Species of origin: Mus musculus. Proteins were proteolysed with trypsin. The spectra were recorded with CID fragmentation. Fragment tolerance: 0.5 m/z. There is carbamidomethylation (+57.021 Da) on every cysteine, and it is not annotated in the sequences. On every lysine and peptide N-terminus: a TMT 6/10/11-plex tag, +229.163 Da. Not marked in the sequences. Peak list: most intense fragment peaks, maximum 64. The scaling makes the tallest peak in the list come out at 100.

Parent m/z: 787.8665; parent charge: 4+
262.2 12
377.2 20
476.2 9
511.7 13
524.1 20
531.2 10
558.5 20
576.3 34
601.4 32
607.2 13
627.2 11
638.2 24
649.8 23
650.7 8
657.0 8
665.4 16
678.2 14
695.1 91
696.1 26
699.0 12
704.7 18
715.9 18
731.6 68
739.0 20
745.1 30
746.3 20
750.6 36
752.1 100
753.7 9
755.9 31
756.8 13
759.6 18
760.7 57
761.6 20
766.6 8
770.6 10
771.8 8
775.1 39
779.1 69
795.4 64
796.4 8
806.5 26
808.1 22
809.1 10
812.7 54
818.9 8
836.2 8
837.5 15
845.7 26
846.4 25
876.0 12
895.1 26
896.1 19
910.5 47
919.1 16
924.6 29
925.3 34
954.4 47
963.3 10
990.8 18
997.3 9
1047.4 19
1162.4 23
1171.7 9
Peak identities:
| m/z | ion |
|---|---|
| 262.2 | y2 |
| 524.1 | y4 |
| 638.2 | y5 |
| 695.1 | y6 |
| 808.1 | y7 |
| 895.1 | y8 |
| 665.4 | y11++ |
| 627.2 | b3 |
| 476.2 | b6++ |
| 511.7 | b7++ |
| 576.3 | b8++ |
| 649.8 | b9++ |
| 731.6 | b10++ |
| 795.4 | b12++ |
| 845.7 | b13++ |
| 910.5 | b14++ |
| 1047.4 | b16++ |
| 678.2 | y6-NH3 |
| 836.2 | y15-NH3++ |
| 377.2 | b1 or y3 |
| 696.1 | y6 isotope |
| 809.1 | y7 isotope |
| 896.1 | y8 isotope |
Candidate: FHIPQVAEFYGATECNCSLGNFDSR
Probability correct: 0.99
Elemental formula: C135[13C]4H203N36[15N]O43S2
Calculated monoisotopic mass: 3147.4381 Da
Error: -0.4 ppm
Bonds covered: 16 of 24
Organism: Mus musculus